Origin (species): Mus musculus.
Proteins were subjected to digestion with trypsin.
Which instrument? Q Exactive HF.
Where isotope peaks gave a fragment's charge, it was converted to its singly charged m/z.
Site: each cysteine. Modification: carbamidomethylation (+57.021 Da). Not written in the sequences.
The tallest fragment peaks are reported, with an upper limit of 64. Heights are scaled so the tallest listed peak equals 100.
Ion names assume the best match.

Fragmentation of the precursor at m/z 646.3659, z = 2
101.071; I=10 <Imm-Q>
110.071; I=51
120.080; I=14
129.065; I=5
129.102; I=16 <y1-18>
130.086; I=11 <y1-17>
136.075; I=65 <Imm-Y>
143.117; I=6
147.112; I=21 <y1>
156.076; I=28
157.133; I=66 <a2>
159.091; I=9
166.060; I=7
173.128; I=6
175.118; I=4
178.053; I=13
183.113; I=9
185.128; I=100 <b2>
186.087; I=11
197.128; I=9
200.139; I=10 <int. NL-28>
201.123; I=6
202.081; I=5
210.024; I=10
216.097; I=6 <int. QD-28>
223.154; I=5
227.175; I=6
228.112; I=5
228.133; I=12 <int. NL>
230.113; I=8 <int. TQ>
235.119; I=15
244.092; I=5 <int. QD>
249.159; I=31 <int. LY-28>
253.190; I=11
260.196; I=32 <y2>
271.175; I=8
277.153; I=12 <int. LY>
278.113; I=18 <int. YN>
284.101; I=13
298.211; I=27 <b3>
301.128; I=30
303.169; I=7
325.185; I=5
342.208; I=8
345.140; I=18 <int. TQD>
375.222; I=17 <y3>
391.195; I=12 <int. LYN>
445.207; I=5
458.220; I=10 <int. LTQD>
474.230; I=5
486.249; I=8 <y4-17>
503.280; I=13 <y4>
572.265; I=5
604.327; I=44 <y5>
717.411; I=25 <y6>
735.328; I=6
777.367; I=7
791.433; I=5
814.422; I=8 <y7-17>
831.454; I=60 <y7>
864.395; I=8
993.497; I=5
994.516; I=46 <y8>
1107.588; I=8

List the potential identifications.
LALYNLTQDLK
Chance of being right: 99%

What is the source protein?
Glutathione S-transferase LANCL1 (Lancl1, O89112), residues 333 to 343.